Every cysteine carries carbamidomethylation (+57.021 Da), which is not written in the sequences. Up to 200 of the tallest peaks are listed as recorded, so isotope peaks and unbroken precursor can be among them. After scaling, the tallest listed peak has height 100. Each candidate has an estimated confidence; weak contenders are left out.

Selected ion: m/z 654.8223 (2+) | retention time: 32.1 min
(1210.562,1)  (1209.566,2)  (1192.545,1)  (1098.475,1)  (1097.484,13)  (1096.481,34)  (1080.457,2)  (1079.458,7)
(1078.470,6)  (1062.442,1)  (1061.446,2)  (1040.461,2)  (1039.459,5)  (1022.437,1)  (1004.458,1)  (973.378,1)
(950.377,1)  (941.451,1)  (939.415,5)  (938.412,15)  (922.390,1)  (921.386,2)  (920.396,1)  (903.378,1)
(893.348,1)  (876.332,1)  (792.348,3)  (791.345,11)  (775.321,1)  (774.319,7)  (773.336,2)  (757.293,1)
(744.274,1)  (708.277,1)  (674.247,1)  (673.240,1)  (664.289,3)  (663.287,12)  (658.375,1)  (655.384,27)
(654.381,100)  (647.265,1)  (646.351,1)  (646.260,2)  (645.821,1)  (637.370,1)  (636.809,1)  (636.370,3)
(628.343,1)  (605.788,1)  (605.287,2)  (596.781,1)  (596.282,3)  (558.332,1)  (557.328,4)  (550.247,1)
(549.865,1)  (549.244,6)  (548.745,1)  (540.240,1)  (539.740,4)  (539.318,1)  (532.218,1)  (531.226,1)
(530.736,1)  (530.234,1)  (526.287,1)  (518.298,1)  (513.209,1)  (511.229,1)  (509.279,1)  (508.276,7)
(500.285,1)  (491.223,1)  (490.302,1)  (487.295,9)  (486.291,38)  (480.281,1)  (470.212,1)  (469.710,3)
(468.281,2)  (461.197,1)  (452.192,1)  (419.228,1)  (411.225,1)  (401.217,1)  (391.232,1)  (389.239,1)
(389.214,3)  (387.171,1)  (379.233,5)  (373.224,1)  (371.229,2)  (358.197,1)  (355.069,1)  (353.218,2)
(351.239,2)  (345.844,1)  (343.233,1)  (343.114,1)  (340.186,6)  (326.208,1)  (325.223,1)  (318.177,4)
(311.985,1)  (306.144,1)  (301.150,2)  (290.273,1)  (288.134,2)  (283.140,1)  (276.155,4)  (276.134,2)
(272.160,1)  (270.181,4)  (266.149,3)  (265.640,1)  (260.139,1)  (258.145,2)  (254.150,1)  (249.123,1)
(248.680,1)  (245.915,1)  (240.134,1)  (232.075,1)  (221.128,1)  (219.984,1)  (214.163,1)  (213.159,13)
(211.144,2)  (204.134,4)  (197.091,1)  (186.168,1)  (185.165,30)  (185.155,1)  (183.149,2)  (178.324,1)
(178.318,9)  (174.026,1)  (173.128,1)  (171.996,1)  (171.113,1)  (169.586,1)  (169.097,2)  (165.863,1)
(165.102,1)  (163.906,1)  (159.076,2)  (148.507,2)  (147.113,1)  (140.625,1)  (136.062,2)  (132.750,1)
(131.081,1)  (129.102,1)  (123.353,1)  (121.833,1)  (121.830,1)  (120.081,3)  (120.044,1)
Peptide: VLGTFQNCANGK
Posterior probability: 99%
PTMs: only the fixed ones | Calculated mass: 1307.6292 Da | Error: +0.6 ppm | Explained intensity: 48% | Bond coverage: 11 of 11 | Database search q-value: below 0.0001 | Observed mass: 1307.630 Da | Residues whose order the peaks leave open: none
Peak assignments:
120.081: imm F
129.102: y1-H2O
131.081: int. GT-CO
147.113: y1
159.076: int. GT
171.113: int. LG
185.165: a2
186.168: a2 isotope
204.134: y2
213.159: b2
214.163: b2 isotope
221.128: int. TF-CO
232.075: int. CA
249.123: int. TF
254.150: int. LGT-H2O
270.181: b3
272.160: int. LGT
276.134: int. FQ
288.134: int. GTF-H2O
301.150: y3-NH3
306.144: int. GTF
318.177: y3
343.233: a4
353.218: b4-H2O
371.229: b4
389.214: y4
419.228: int. LGTF
461.197: y8-NH3^2+
469.710: y8^2+
470.212: y8^2+ isotope
490.302: a5
491.223: int. TFQN
500.285: b5-H2O
511.229: y9-H2O^2+
518.298: b5
532.218: y5-NH3
539.740: y10-H2O^2+
540.240: y10-H2O^2+ isotope
548.745: y10^2+
549.244: y5
550.247: y5 isotope
596.282: y11-H2O^2+
596.781: y11-H2O^2+ isotope
605.287: y11^2+
605.788: y11^2+ isotope
628.343: b6-H2O
645.821: p-H2O^2+
646.260: y6-NH3
646.351: b6
647.265: y6-NH3 isotope
663.287: y6
664.289: y6 isotope
774.319: y7-NH3
775.321: y7-NH3 isotope
791.345: y7
792.348: y7 isotope
921.386: y8-NH3
922.390: y8-NH3 isotope
938.412: y8
939.415: y8 isotope
1022.437: y9-NH3
1039.459: y9
1040.461: y9 isotope
1078.470: y10-H2O
1079.458: y10-NH3
1080.457: y10-NH3 isotope
1096.481: y10
1097.484: y10 isotope
1192.545: y11-NH3
1209.566: y11
1210.562: y11 isotope

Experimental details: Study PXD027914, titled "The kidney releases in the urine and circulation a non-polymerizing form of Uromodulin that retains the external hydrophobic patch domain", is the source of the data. Conditions of this sample: organism: Homo sapiens; method: Orbitrap Fusion Lumos, trypsin digest, EThcD. Proteins were proteolysed with trypsin. Tandem mass spectra were obtained by HCD.